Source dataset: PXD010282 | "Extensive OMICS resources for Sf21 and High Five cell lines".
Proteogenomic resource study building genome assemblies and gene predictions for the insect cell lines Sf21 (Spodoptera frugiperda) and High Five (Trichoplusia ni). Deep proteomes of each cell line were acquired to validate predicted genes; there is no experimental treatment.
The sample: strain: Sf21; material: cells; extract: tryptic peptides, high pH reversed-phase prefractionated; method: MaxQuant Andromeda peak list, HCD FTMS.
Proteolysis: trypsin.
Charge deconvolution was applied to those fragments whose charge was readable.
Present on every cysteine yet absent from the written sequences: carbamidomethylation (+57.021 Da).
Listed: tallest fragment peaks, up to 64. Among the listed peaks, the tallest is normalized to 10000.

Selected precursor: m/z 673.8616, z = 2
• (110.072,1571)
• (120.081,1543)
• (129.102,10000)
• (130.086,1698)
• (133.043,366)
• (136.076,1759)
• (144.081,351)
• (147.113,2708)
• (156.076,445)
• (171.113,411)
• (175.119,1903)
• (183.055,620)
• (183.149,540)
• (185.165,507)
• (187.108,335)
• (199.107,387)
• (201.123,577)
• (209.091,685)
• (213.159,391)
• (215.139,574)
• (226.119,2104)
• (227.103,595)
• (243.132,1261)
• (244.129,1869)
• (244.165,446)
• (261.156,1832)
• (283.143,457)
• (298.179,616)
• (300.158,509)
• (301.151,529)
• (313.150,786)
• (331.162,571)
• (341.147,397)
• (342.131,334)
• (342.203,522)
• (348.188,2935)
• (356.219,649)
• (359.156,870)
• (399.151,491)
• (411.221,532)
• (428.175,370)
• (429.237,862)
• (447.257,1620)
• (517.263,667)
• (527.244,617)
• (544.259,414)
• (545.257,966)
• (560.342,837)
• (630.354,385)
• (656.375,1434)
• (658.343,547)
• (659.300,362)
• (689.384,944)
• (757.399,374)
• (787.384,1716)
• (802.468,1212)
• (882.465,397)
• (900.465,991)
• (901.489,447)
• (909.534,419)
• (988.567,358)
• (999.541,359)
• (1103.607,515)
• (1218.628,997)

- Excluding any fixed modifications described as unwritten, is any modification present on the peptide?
  The answer is no.

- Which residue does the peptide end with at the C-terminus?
  Lysine, symbol K.

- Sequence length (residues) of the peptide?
  Length: 12 residues.

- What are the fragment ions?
  147.113 is y1+ +K, 261.156 is y2+ +N, 348.188 is y3+ +S, 447.257 is y4+ +V, 560.342 is y5+ +I, 689.384 is y6+ +E, 802.468 is y7+ +I, 988.567 is y9+ +SV, 1103.607 is y10+ +D, 1218.628 is y11+ +D, 244.129 is b2+ +KD, 359.156 is b3+ +D, 545.257 is b5+ +SV, 658.343 is b6+ +I, 787.384 is b7+ +E, 900.465 is b8+ +I, 999.541 is b9+ +V, 129.102 is y1-H2O+, 130.086 is y1-NH3+, 226.119 is b2-H2O+, 227.103 is b2-NH3+, 341.147 is b3-H2O+, 342.131 is b3-NH3+, 428.175 is b4-H2O+, 527.244 is b5-H2O+, 882.465 is b8-H2O+, 331.162 is a3+, 517.263 is a5+, 185.165 is VI-CO internal, 187.108 is SV internal, 213.159 is VI internal, 215.139 is IE-CO internal, 243.132 is IE internal, 283.143 is VSN-H2O internal, 301.151 is VSN internal, 342.203 is VIE internal, 356.219 is IEI internal, 429.237 is SVIE internal

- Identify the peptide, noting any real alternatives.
  KDDSVIEIVSNK, 99%

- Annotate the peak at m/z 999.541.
  The identity of the m/z 999.541 peak is b9+: the first 9 residues (KDDSVIEIV), charge 1+.

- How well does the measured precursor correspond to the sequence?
  The calculated m/z comes out at 673.8617, for an error of -0.2 ppm.

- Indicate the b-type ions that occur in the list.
  b2, b3, b5, b6, b7, b8 and b9.

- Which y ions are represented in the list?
  y1, y2, y3, y4, y5, y6, y7, y9, y10 and y11.